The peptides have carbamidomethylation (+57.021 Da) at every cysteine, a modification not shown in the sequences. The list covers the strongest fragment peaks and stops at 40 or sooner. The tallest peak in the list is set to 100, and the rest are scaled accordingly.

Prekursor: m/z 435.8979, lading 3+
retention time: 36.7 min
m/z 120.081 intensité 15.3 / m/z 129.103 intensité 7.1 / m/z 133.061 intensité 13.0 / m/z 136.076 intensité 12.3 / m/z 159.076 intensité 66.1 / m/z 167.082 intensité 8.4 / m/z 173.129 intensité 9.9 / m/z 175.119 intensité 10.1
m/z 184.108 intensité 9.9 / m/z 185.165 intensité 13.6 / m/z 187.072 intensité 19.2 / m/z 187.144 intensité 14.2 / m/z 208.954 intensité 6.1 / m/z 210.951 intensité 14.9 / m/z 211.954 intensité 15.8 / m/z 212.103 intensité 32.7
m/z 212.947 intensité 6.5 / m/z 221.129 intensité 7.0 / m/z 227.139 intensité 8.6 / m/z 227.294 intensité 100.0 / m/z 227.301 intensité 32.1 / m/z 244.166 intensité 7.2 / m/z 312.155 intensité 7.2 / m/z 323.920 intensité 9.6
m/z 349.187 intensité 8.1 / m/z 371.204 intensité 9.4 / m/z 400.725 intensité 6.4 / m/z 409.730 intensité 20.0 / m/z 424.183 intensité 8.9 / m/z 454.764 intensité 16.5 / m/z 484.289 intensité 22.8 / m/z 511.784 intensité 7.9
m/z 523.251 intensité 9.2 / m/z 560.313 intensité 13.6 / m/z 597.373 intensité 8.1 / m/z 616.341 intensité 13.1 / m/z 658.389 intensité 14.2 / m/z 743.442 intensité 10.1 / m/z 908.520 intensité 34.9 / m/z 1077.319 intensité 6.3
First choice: DAPNPDVLLSHK [firm]
PTMs: none | Matched intensity: 35% | Cleavages seen: 6 of 11 | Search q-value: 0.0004 | From protein: Protein Niban 1 (NIBAN1, Q9BZQ8) | Precursor neutral mass: 1304.672 Da
Fragment assignments:
371.204 → y(3)
484.289 → y(4)
597.373 → y(5)
908.520 → y(8)
454.764 → y(8)++
511.784 → y(9)++
560.313 → y(10)++
187.072 → b(2)
129.103 → y(1)-H2O
159.076 → a(2)
312.155 → PDV internal
424.183 → PNPD internal
523.251 → PNPDV internal

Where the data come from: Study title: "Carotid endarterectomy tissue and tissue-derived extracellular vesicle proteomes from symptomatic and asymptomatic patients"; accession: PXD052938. In terms of species, the sample is from Homo sapiens. Protein cleavage by trypsin. Acquisition: HCD on Orbitrap Exploris 480.